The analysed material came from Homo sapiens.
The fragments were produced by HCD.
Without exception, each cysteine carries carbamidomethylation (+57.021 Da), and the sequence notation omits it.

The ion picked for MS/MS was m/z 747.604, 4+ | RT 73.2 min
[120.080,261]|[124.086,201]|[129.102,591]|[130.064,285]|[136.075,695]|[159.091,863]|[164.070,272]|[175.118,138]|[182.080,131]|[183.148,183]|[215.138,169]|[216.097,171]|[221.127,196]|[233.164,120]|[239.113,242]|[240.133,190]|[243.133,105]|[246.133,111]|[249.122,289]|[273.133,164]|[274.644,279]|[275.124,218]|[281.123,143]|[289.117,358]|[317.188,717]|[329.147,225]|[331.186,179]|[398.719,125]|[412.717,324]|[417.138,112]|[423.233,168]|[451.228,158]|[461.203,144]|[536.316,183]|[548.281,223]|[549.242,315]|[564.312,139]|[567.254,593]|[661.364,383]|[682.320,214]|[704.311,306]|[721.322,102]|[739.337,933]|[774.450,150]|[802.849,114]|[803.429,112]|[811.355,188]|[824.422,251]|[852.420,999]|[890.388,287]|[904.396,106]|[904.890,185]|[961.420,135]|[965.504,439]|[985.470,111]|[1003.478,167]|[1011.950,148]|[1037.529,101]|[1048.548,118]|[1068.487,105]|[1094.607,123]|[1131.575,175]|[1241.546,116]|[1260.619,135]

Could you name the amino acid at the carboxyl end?
The residue is tyrosine (Y).

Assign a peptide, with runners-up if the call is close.
[Acetyl]-YPIEHGIITNWDDMEKIWHHTFY [very high]

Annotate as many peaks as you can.
120.080 = imm F | 136.075 = imm Y | 159.091 = imm W | 164.070 = y1-H2O | 182.080 = y1 | 215.138 = int(IT) | 216.097 = int(TN) | 221.127 = int(TF-CO) | 239.113 = int(HT) | 243.133 = int(IE) | 249.122 = int(TF) | 275.124 = y4-H2O 2+ | 329.147 = y2 | 417.138 = int(WDD) | 461.203 = int(WHH) | 549.242 = y4-H2O | 567.254 = y4 | 682.320 = b5 | 704.311 = y5 | 721.322 = b6-H2O | 739.337 = b6 | 802.849 = y12-NH3 2+ | 811.355 = y12 2+ | 824.422 = a7 | 852.420 = b7 | 890.388 = y6 | 904.396 = y13 2+ | 904.890 = y13 2+ M+1 | 961.420 = y14 2+ | 965.504 = b8 | 985.470 = y7-H2O | 1003.478 = y7 | 1011.950 = y15 2+ | 1048.548 = b9-H2O | 1068.487 = y16 2+ | 1131.575 = y8 | 1260.619 = y9

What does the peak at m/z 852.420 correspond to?
The peak at m/z 852.420 is assigned to b7, which represents the first 7 residues (YPIEHGI), charge 1+.

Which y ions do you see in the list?
y1, y2, y4, y5, y6, y7, y8, y9, y12, y13, y14, y15 and y16.